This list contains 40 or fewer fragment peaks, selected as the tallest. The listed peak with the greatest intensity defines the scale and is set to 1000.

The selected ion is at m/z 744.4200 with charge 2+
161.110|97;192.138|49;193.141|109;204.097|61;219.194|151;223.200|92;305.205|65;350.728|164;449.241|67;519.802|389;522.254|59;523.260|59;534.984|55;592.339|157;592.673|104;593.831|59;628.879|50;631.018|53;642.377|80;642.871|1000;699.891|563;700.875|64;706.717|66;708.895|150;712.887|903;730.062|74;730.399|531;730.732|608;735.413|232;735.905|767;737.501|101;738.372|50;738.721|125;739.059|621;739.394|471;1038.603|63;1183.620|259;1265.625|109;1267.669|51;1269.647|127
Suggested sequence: [iTRAQ8plex]-K[iTRAQ8plex]GEDFVNA
Confidence: probable
Mods: an iTRAQ 8-plex tag on the N-terminus and an iTRAQ 8-plex tag on K1
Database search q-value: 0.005
Annotated peaks: b6^2+ at 642.871 | parent-17^2+ at 735.905 | b7^2+ at 699.891 | b4^2+ at 519.802 | parent-18^2+ at 735.413 | b4 at 1038.603 | y2 at 204.097

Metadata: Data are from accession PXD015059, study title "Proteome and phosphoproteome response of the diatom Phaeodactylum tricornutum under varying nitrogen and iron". The sample analysed here came from Phaeodactylum tricornutum. Conditions of this sample: material: cells. The proteins underwent trypsin digestion. These spectra were measured on LTQ Orbitrap Velos.